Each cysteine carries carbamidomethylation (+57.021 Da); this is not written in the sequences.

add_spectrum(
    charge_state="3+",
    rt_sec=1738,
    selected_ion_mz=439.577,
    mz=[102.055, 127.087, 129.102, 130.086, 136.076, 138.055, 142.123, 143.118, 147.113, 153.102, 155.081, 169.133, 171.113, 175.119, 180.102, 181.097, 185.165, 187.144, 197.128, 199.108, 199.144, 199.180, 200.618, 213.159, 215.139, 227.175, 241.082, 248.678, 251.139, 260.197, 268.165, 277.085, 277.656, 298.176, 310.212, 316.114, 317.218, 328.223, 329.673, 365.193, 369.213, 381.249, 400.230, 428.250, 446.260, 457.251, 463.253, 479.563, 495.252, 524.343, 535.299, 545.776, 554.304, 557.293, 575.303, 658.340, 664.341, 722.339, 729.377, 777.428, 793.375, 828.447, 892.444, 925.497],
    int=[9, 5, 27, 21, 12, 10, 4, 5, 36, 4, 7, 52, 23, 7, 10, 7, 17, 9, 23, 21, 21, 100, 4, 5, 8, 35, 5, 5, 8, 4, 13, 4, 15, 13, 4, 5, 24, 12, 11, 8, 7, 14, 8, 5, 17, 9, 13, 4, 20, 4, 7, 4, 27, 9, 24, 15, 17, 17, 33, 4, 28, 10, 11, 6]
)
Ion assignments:
- y1, 147.11
- y2, 260.20
- y3, 317.22
- y4, 446.26
- y5, 575.30
- y6, 722.34
- y7, 793.38
- y8, 892.44
- y9++, 495.25
- y10++, 545.78
- b2, 227.18
- b3, 328.22
- b5, 524.34
- y1-H2O, 129.10
- y1-NH3, 130.09
- y4-H2O, 428.25
- y5-H2O, 557.29
- y6-CH4SO, 658.34
- y7-CH4SO, 729.38
- y8-CH4SO, 828.45
- y9-CH4SO, 925.50
- y9-CH4SO++, 463.25
- b3-H2O, 310.21
- a2, 199.18
- int. VA-CO, 143.12
- int. PV-CO, 169.13
- int. VA, 171.11
- int. TP-H2O, 181.10
- int. IT-CO, 187.14
- int. PV, 197.13
- int. TP, 199.11
- int. IT, 215.14
- int. PVA, 268.17
- int. M[+15.9949]E, 277.09
- int. TPV, 298.18
- int. EEG, 316.11
- int. TPVA, 369.21
- imm E, 102.06
Candidate peptides:
1. LITPVAM[+15.9949]EEGLK (confidence 99%)
Calculated monoisotopic mass: 1315.7057 Da | From protein: Elongation factor Tu (tuf, A3DJ00) | Organism: Acetivibrio thermocellus | Measured neutral mass: 1315.709 Da | Order not shown by the fragments: none

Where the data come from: Conditions of this sample: organism: SEM1b microbial consortium (Ruminiclostridium thermocellum, Coprothermobacter proteolyticus, Methanothermobacter thermautotrophicus and others); material: cells from culture; medium: spruce cellulose medium; time: 23 h. The protease here was trypsin. Fragmentation by HCD; spectra measured on Q Exactive.